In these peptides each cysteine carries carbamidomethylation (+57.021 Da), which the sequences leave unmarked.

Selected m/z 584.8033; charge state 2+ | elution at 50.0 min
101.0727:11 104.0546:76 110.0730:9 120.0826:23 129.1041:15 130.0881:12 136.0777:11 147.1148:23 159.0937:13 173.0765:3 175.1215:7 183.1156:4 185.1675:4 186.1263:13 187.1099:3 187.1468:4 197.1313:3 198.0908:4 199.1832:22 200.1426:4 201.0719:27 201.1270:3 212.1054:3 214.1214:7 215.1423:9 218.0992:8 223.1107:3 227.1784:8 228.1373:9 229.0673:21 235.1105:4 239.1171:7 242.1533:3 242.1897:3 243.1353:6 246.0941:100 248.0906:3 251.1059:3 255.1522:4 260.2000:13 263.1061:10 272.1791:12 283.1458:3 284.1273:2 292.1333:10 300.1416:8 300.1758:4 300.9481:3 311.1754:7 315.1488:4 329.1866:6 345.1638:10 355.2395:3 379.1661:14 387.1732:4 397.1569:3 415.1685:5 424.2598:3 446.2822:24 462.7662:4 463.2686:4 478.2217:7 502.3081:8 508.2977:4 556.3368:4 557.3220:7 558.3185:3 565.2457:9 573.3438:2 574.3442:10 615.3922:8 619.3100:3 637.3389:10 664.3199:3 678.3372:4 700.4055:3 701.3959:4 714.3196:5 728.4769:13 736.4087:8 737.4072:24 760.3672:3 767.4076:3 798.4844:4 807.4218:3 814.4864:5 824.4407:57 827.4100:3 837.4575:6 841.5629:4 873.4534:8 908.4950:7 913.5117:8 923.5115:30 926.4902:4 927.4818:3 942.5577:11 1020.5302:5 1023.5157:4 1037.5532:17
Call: MNVSYQWLK
Posterior probability: 99%
PTMs: none
Molecular formula: C54H81N13O14S
Calculated monoisotopic mass: 1167.5747 Da
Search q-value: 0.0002
Protein match: Phenylalanine--tRNA ligase beta subunit (pheT, A0AAW9K3W0)
Protein positions: 1-9
Measured neutral mass: 1167.592 Da
Stretches of unproven order: none
Assigned peaks: {"101.0727": "immonium Q", "104.0546": "immonium M", "129.1041": "y1-H2O+", "130.0881": "y1-NH3+", "136.0777": "immonium Y", "147.1148": "y1+", "159.0937": "immonium W", "186.1263": "internal-NV-CO", "187.1099": "internal-VS", "214.1214": "internal-NV", "218.0992": "a2+", "223.1107": "internal-SY-CO", "229.0673": "b2-NH3+", "242.1897": "y2-H2O+", "246.0941": "b2+", "251.1059": "internal-SY", "260.2000": "y2+", "272.1791": "internal-WL-CO", "292.1333": "internal-YQ", "300.1758": "internal-WL", "315.1488": "internal-QW", "345.1638": "b3+", "379.1661": "internal-SYQ", "415.1685": "b4-NH3+", "446.2822": "y3+", "565.2457": "internal-SYQW", "574.3442": "y4+", "737.4072": "y5+", "807.4218": "y6-NH3+", "824.4407": "y6+", "923.5115": "y7+", "1020.5302": "y8-NH3+", "1037.5532": "y8+"}
Probable second peptide in the scan: INTILIGGQLK, 2+, precursor 585.37. Ions: b2+ 228.1373, b3+ 329.1866, y5+ 502.3081, y6+ 615.3922, y7+ 728.4769, y8+ 841.5629

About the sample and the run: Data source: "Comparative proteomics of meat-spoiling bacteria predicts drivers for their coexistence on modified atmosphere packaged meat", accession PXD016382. Digestion protease: trypsin. The mass spectrometer used was Q Exactive HF-X, with HCD as the fragmentation method.